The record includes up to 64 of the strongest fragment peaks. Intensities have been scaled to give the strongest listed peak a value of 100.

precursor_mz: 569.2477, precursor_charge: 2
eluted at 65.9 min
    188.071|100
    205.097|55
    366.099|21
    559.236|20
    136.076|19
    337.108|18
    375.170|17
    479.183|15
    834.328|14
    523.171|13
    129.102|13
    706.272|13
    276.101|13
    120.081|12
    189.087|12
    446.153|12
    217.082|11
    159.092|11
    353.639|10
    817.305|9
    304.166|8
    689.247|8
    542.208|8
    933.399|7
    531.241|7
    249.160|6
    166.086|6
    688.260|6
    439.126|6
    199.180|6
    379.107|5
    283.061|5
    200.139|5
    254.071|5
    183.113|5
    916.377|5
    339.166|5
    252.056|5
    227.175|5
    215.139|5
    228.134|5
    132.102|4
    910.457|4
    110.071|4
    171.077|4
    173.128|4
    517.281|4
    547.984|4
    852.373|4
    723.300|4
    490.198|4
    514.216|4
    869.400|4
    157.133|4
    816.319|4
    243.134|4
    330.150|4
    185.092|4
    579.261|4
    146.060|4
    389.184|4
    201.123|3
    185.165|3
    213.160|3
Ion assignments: {"205.10": "y1", "304.17": "y2", "579.26": "y4", "217.08": "b2", "446.15": "b4", "559.24": "b5", "706.27": "b6", "834.33": "b7", "933.40": "b8", "542.21": "b5-NH3", "688.26": "b6-H2O", "689.25": "b6-NH3", "816.32": "b7-H2O", "817.31": "b7-NH3", "869.40": "b8-CH4SO", "916.38": "b8-NH3", "189.09": "a2", "531.24": "a5", "375.17": "int. NIM[Oxidation]", "389.18": "int. IM[Oxidation]Q", "490.20": "int. DNIM[Oxidation]", "159.09": "imm. W"}
Peptide call: SEDNIM[Oxidation]QVW
Chance of being right: 99%
Modified residues: oxidation on M6; Formula: C48H72N12O18S; Theoretical neutral mass: 1136.4808 Da; Mass error: +0.0 ppm; Protein match: Histone-binding protein RBBP4 (RBBP4, Q09028)

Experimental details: In terms of species, the sample is from Homo sapiens. Conditions of this sample: extract: HLA-I bound peptides (immunoprecipitation). These are peptides measured without any protease digest. The instrument in this experiment was Orbitrap Fusion Lumos; ions were fragmented by HCD.